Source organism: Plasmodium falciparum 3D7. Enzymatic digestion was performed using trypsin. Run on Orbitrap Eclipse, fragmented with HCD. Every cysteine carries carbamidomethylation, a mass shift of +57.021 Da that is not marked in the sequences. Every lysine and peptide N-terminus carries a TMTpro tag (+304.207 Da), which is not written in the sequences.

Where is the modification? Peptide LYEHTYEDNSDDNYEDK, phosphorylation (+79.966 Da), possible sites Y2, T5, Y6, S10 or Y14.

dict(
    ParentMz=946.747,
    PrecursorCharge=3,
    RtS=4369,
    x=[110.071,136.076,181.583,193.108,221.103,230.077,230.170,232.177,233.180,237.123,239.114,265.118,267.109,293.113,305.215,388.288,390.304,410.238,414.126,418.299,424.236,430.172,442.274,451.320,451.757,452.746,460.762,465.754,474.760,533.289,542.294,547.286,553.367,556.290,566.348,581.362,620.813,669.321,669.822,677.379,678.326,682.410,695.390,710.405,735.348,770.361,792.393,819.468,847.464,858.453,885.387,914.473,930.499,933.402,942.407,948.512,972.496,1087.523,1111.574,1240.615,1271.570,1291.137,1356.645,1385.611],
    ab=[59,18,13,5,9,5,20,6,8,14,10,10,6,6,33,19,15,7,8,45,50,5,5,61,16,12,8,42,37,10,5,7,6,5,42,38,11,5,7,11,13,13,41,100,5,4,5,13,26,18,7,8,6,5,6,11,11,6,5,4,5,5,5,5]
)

The modification is on S10: LYEHTYEDNS[Phospho]DDNYEDK. The assignment to S10 agrees with b7^2 at 620.813, b8^2 at 678.326 and b9^2 at 735.348, while the assignment to Y6 does not. When tested against y4 at 858.453, y5 at 972.496 and y6 at 1087.523, the placement at S10 holds and the placement at Y14 does not. The modification must be on S10, not on T5, to fit b5^2 at 474.760, b8^2 at 678.326 and b5 at 948.512.

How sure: near certain
Peaks accounted for:
ion	m/z
imm H	110.071
imm Y	136.076
internal HT-H2O	221.103
internal DN	230.077
internal TY-CO	237.123
internal HT	239.114
internal TY	265.118
internal EH	267.109
internal YE	293.113
intact tag	305.215
a1	390.304
b1	418.299
b4^2	424.236
internal YEH	430.172
y1	451.320
b5-H2O^2	465.754
b5^2	474.760
b6-H2O^2	547.286
a2	553.367
b6^2	556.290
y2	566.348
b2	581.362
b7^2	620.813
b8-H2O^2	669.321
b8-H2O^2 13C	669.822
y3-H2O	677.379
b8^2	678.326
a3	682.410
y3	695.390
b3	710.405
b9^2	735.348
a4	819.468
b4	847.464
y4	858.453
b5-H2O	930.499
b5	948.512
y5	972.496
y6	1087.523
b6	1111.574
b7	1240.615
y8-H3PO4	1271.570
y9-H3PO4	1385.611